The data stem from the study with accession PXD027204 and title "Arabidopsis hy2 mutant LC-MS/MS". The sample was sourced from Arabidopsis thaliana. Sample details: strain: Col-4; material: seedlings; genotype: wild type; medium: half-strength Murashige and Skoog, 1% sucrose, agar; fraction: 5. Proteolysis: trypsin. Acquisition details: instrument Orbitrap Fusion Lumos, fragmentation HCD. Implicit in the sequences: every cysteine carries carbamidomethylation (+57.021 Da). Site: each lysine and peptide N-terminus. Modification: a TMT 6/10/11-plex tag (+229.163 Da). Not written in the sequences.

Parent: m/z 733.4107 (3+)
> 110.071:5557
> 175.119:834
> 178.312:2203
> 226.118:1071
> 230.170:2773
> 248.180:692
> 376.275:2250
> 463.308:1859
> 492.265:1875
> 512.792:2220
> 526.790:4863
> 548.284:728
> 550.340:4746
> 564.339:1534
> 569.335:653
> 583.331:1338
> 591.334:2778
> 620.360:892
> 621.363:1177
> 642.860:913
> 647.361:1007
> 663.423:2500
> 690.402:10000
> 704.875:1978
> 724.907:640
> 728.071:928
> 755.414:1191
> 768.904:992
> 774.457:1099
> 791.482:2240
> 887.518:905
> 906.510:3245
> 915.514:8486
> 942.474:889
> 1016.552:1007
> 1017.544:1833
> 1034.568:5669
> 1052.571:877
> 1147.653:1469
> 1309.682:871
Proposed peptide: FDVVPQHIQNQLSSK
Match confidence: 0.90
Could also be: none in contention
PTMs: only the fixed ones | Theoretical neutral mass: 2197.2261 Da | Mass error: -7.2 ppm | Matched intensity: 73% | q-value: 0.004
Identified fragments:
690.402 → b_4+
915.514 → b_6+
1034.568 → b_7-H2O+
110.071 → imm. H
526.790 → b_7++
550.340 → y_3+
591.334 → b_3+
230.170 → intact tag
663.423 → y_4+
376.275 → y_1+
791.482 → y_5+
492.265 → b_2+
463.308 → y_2+
1147.653 → b_8-H2O+
583.331 → b_8++
774.457 → y_5-NH3+
226.118 → PQ internal
647.361 → b_9++
1016.552 → y_7-NH3+
887.518 → y_6-H2O+
1052.571 → b_7+